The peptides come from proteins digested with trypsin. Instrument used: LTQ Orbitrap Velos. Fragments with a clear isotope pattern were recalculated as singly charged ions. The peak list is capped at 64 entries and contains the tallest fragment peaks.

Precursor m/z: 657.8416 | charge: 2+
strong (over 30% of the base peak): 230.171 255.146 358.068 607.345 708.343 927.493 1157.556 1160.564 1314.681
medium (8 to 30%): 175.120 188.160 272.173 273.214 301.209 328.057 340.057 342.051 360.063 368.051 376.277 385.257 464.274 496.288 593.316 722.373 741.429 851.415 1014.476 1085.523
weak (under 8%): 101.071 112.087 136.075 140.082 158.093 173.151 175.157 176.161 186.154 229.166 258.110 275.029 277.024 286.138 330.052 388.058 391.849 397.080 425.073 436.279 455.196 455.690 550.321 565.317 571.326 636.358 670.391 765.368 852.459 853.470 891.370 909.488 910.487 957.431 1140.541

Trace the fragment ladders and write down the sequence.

For precursor m/z 657.8416 and charge 2+: neutral mass 1313.669 Da.

Series: y; read from: C-terminus; start: water plus a proton (19.018):
y1 376.277: +357.259 = K(+229.16)
y2 550.321: +174.044 = C(+71.04)
y3 607.345: +57.024 = G
y4 722.373: +115.028 = D
y5 851.415: +129.042 = E
y6 1014.476: +163.061 = Y
MH+ - last y ion: 300.20 = A with the terminal +229.16

Take a proton (1.007) as the start and read the b series from the N-terminus:
b1 301.209: +300.202 = A with the terminal +229.16
b2 464.274: +163.065 = Y
b3 593.316: +129.042 = E
b4 708.343: +115.027 = D
b5 765.368: +57.025 = G
Remainder from the last b ion to MH+ minus water: 531.30 = a gap that fits C(+71.04) + K(+229.16) (order open)

Match: [TMT6plex]-AYEDGC[Propionamide]K[TMT6plex], calculated mass 1313.669 Da.

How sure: confident, 99%
Annotation: 376.277 (y1), 550.321 (y2), 607.345 (y3), 722.373 (y4), 851.415 (y5), 1014.476 (y6), 301.209 (b1), 464.274 (b2), 593.316 (b3), 708.343 (b4), 765.368 (b5), 273.214 (a1), 436.279 (a2), 565.317 (a3), 1314.681 (precursor), 136.075 (imm. Y), 230.171 (tag ion)